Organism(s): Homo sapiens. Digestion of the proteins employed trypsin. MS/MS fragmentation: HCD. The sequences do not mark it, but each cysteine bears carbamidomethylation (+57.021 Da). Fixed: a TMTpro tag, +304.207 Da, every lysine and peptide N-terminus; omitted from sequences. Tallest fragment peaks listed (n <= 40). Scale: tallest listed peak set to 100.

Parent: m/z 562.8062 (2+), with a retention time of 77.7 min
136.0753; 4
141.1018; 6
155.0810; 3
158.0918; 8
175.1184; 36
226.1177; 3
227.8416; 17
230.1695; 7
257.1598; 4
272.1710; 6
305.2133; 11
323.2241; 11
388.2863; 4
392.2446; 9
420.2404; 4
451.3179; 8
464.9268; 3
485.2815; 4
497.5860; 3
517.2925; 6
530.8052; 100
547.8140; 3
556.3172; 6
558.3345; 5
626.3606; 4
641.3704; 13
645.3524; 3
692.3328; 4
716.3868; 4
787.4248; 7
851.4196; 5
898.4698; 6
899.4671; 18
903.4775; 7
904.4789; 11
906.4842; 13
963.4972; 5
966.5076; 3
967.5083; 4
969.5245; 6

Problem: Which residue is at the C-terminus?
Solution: Arginine, symbol R.

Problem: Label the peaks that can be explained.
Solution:
- y1-NH3, 158.0918
- y1, 175.1184
- y2-NH3, 257.1598
- cleaved tag, 305.2133
- a1, 392.2446
- b1, 420.2404
- precursor-CH4SO 2+, 530.8052
- y6, 558.3345
- y7-CH4SO, 641.3704
- b4-CH4SO, 645.3524
- b5-CH4SO, 716.3868
- b6-CH4SO, 787.4248
- b6, 851.4196

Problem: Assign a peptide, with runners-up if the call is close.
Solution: DM(+15.99)AAAAVR
Confidence: 0.99

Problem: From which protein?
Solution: RNA 3'-terminal phosphate cyclase (RTCA, O00442), residues 209 to 216.

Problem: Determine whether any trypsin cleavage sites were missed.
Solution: It has none.

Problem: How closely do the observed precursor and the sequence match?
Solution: The calculated m/z is 562.8063, so the error is -0.2 ppm.